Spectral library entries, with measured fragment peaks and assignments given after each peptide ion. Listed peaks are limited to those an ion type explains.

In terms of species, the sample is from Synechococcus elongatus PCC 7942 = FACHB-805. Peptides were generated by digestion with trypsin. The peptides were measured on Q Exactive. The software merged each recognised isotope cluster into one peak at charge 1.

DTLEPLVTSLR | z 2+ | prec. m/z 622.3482
158.092 = 2 y1-NH3
173.128 = 2 VT-CO internal
175.119 = 12 y1
183.149 = 8 PL-CO internal
187.145 = 4 TL-CO internal
189.087 = 10 a2
199.071 = 13 b2-H2O
199.109 = 1 EP-CO internal
201.124 = 1 VT internal
211.145 = 8 PL internal
215.139 = 7 TL internal
217.082 = 18 b2
227.102 = 1 EP internal
243.134 = 12 LE internal
288.204 = 2 y2
302.170 = 1 a3
310.213 = 2 PLV internal
312.155 = 38 b3-H2O
330.166 = 7 b3
344.184 = 1 TLE internal
375.234 = 2 y3
393.249 = 2 y7++
441.200 = 1 b4-H2O
459.207 = 2 b4
476.283 = 12 y4
575.352 = 11 y5
688.437 = 4 y6
768.460 = 3 y7-NH3
785.488 = 100 y7
896.519 = 1 y8-H2O
914.531 = 14 y8
1027.620 = 4 y9
Reliability: 99%

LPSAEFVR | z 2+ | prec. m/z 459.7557
120.081 = 17 imm(F)
131.081 = 9 SA-CO internal
141.066 = 3 SA-H2O internal
157.097 = 14 PS-CO internal
158.092 = 2 y1-NH3
159.077 = 6 SA internal
167.081 = 8 PS-H2O internal
175.119 = 21 y1
183.149 = 13 a2
185.092 = 17 PS internal
201.087 = 2 AE internal
211.145 = 6 b2
256.129 = 3 PSA internal
257.161 = 2 y2-NH3
351.203 = 3 b4-H2O
404.227 = 3 y3-NH3
421.256 = 9 y3
550.297 = 12 y4
621.334 = 27 y5
708.367 = 100 y6
805.418 = 29 y7
Reliability: 99%

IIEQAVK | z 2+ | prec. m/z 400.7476
129.102 = 14 y1-H2O
130.086 = 11 y1-NH3
143.118 = 5 AV-CO internal
147.113 = 24 y1
171.112 = 2 AV internal
199.181 = 92 a2
200.103 = 6 QA internal
215.139 = 4 IE-CO internal
227.175 = 13 b2
228.171 = 3 y2-H2O
240.098 = 25 EQ-H2O internal
243.134 = 6 IE internal
246.181 = 18 y2
258.108 = 18 EQ internal
299.172 = 7 QAV internal
311.135 = 47 EQA-H2O internal
317.218 = 28 y3
329.145 = 39 EQA internal
371.193 = 16 IEQ internal
427.266 = 5 y4-H2O
428.211 = 4 EQAV internal
442.230 = 20 IEQA internal
445.277 = 17 y4
556.308 = 27 y5-H2O
574.319 = 100 y5
670.378 = 2 y6-NH3
687.403 = 74 y6
Reliability: 99%

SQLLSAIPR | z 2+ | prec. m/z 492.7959
175.118 = 14 y1
216.098 = 100 b2
543.325 = 44 y5
656.412 = 20 y6
769.492 = 27 y7
Reliability: 98%